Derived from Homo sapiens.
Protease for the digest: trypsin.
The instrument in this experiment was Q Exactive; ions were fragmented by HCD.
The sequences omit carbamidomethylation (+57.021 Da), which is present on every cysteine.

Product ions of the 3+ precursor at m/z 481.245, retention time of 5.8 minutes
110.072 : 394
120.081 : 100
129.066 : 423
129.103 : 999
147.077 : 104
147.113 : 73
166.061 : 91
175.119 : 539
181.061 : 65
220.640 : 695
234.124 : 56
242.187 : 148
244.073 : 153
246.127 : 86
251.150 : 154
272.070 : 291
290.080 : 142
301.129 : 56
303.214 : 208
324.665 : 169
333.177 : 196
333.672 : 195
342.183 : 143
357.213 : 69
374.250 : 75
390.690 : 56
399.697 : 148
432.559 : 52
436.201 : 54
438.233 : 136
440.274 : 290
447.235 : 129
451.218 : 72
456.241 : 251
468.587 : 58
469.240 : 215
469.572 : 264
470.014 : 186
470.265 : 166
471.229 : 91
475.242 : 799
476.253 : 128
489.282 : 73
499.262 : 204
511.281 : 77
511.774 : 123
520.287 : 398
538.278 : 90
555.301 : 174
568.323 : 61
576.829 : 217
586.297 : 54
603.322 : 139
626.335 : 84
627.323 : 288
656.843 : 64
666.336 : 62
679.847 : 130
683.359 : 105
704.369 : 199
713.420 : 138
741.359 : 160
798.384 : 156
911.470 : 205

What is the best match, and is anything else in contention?
ECLKLDQDHKR
Chance of being right: 99%
Alternatives: none close

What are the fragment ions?
110.072 is Imm-H | 175.119 is y1 | 220.640 is y3++ | 242.187 is int LK | 272.070 is b2-H2O | 290.080 is b2 | 303.214 is y2 | 333.177 is y5-H2O++ | 333.672 is y5-NH3++ | 342.183 is y5++ | 357.213 is int KLD | 390.690 is y6-H2O++ | 399.697 is y6++ | 438.233 is y10+++ | 440.274 is y3 | 447.235 is y7-H2O++ | 456.241 is y7++ | 475.242 is precursor-H2O+++ | 511.281 is y8-H2O++ | 511.774 is y8-NH3++ | 520.287 is y8++ | 538.278 is y4-NH3 | 555.301 is y4 | 576.829 is y9++ | 626.335 is b5-H2O | 627.323 is b5-NH3 | 656.843 is y10++ | 666.336 is y5-NH3 | 683.359 is y5 | 741.359 is b6-H2O | 798.384 is y6 | 911.470 is y7
Another precursor seems to contribute: RQVDQLTNDKAR/3 at m/z 481.93, with 374.250 is y3 | 489.282 is y4 | 499.262 is b4 | 603.322 is y5 | 704.369 is y6